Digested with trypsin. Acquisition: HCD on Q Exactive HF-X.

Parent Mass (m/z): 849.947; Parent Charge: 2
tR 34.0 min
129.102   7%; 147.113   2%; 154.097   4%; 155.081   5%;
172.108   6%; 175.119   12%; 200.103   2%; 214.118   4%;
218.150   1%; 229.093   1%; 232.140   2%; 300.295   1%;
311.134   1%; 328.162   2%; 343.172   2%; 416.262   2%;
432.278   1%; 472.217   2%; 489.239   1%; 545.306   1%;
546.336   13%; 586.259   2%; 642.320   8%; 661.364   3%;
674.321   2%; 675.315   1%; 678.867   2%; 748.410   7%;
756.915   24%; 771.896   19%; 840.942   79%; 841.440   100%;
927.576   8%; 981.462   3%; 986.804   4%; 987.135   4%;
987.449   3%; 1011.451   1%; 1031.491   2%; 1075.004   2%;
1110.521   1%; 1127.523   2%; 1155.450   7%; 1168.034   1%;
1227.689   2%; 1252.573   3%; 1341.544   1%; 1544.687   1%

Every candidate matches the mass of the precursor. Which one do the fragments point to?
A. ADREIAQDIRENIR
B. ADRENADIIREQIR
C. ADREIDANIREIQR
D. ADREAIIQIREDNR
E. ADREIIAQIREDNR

ADRENADIIREQIR, choice B. Matched b and y ions by option: 6 for A, 11 for B, 9 for C, 6 for D and 6 for E.

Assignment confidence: 0.99
Labelled peaks: [(175.12, "y1"), (416.26, "y3"), (545.31, "y4"), (927.58, "y7"), (1227.69, "y10"), (678.87, "y11^2"), (756.92, "y12^2"), (343.17, "b3"), (472.22, "b4"), (586.26, "b5"), (642.32, "b11^2"), (748.41, "y12-NH3^2"), (981.46, "b9-NH3"), (840.94, "prec-H2O^2"), (841.44, "prec-NH3^2")]